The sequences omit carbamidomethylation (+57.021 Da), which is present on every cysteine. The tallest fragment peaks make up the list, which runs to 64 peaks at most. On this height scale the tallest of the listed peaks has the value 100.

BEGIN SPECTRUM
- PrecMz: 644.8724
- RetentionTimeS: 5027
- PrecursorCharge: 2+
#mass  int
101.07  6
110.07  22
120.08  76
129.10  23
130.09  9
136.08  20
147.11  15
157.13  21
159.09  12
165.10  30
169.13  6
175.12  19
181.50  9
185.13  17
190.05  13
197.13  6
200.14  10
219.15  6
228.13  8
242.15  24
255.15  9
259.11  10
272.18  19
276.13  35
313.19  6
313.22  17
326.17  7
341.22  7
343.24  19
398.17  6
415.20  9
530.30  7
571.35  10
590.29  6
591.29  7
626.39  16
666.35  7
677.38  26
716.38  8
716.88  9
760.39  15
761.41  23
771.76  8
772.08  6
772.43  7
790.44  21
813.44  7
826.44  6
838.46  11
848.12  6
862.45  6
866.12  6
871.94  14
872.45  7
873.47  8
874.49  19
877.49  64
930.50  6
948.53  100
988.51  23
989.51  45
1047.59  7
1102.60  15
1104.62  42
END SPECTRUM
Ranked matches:
  ALGVASLFQVQR - very strong, 99%
PTMs: none | Elemental formula: C58H97N17O16 | Mass error: +0.3 ppm | Explained intensity: 42% | Bond coverage: 7 of 11 | Source protein: RNA helicase (TGME49_264160, S8F288) | Residues: 288-299 | Order not shown by the fragments: A1-L2, S6-L7, Q9-Q11
Interpreted peaks: 175.12 is y1 | 530.30 is y4 | 677.38 is y5 | 877.49 is y7 | 948.53 is y8 | 1047.59 is y9 | 1104.62 is y10 | 185.13 is b2 | 242.15 is b3 | 341.22 is b4 | 157.13 is a2 | 313.22 is a4 | 228.13 is internal GVA | 101.07 is imm. Q | 120.08 is imm. F
Likely co-fragmented peptide: WLDLGLVNSDR, charge 2, m/z 644.34; its peaks: 415.20 is b3 | 590.29 is y5 | 760.39 is y7 | 988.51 is y9

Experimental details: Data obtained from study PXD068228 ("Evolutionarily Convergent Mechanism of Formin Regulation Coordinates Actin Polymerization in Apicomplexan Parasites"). Material from Toxoplasma gondii ME49 was analysed. Protein digestion was performed with trypsin. Recorded on Orbitrap Eclipse.